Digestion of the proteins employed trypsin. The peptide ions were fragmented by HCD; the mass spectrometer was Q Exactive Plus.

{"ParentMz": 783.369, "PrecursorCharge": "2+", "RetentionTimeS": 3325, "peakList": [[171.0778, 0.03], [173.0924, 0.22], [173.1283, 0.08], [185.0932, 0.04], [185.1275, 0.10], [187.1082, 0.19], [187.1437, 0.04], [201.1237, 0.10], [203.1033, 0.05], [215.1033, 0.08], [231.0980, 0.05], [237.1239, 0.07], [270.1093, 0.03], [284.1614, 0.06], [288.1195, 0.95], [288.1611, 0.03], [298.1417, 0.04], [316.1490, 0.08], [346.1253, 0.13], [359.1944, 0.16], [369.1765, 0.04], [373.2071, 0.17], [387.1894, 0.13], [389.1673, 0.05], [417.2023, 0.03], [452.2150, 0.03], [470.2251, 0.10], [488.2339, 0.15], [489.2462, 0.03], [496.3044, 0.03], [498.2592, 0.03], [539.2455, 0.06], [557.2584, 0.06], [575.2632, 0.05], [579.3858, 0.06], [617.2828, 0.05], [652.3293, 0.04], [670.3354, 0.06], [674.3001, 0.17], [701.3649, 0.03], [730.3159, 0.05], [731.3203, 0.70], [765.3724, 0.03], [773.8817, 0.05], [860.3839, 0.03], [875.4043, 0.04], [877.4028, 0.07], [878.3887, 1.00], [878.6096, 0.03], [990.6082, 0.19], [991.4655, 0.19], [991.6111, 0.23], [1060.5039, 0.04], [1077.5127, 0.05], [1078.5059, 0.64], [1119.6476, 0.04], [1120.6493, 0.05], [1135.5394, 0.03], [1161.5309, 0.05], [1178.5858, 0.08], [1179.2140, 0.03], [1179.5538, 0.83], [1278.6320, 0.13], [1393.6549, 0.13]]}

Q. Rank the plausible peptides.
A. TADVTSLFGGEDTSR(+10.01) (0.99)

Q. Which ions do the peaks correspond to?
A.
173.0924: b2
173.1283: internal VT-CO
185.1275: y1
187.1082: internal DV-CO
201.1237: internal VT
215.1033: internal DV
270.1093: b3-H2O
288.1195: b3
298.1417: internal DVT-H2O
316.1490: internal DVT
346.1253: internal EDT
359.1944: a4
369.1765: b4-H2O
373.2071: y3
387.1894: b4
470.2251: b5-H2O
488.2339: b5
557.2584: b6-H2O
575.2632: b6
617.2828: y5
670.3354: b7-H2O
674.3001: y6
731.3203: y7
860.3839: y8-H2O
878.3887: y8
991.4655: y9
1060.5039: b11-H2O
1078.5059: b11
1179.5538: y11
1278.6320: y12
1393.6549: y13